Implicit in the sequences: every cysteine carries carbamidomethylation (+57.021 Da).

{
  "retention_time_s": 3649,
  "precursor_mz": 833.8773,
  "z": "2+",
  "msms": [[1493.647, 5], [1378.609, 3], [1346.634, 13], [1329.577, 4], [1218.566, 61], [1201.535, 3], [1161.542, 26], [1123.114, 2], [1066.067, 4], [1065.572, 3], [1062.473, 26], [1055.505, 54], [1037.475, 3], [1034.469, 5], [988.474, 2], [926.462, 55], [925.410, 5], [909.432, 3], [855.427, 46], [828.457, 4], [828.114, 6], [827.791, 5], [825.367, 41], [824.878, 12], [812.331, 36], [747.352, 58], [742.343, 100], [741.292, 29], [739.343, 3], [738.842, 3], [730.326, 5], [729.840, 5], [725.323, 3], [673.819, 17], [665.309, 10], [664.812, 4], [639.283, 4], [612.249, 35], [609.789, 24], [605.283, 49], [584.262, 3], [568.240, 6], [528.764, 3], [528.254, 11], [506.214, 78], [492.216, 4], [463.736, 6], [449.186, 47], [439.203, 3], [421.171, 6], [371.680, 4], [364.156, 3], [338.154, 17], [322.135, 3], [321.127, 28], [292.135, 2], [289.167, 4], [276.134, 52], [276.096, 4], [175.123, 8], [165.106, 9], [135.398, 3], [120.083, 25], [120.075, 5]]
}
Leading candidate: (ac)-MFQYEALHVGCNR
Match probability: 99%
Lower-ranked matches: none found
Mods: acetylation on the N-terminus; Elemental formula: C72H107N21O21S2; Monoisotopic mass: 1665.7392 Da; Precursor error: +0.5 ppm; Intensity explained: 88%; Backbone bonds with an ion: 10 of 12; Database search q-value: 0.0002; Observed mass: 1665.740 Da; Residues the ladder does not order: C11-R13
Fragment ions:
ion	m/z
F immonium	120.083
internal-FQ	276.134
b2	321.127
internal-QYE	421.171
b3	449.186
y8^2	463.736
y4	506.214
y9^2	528.254
internal-FQYE	568.240
y5	605.283
b10^2	609.789
b4	612.249
y11-18^2	664.812
y11-17^2	665.309
y11^2	673.819
y6-17	725.323
y12-17^2	738.842
y12-17^2+i	739.343
b5	741.292
y6	742.343
y12^2	747.352
b6	812.331
parent-18^2	824.878
parent-17^2	825.367
y7	855.427
y8-17	909.432
b7	925.410
y8	926.462
y9	1055.505
b8	1062.473
b9	1161.542
b10-17	1201.535
b10	1218.566
y11	1346.634

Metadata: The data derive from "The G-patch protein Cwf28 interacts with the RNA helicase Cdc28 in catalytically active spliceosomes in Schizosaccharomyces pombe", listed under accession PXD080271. Biological source: Schizosaccharomyces pombe. Experimental condition: strain: h- cwf28-TAP::KanMX4; genotype: Cwf28 C-terminally TAP-tagged; material: tandem affinity purification eluate from cells; treatment: bait: Cwf28-TAP; medium: YE + 5S, 32 °C; extract: tandem affinity purification, tryptic digest. Protease used: trypsin. Fragmentation by HCD; spectra measured on LTQ Orbitrap Elite.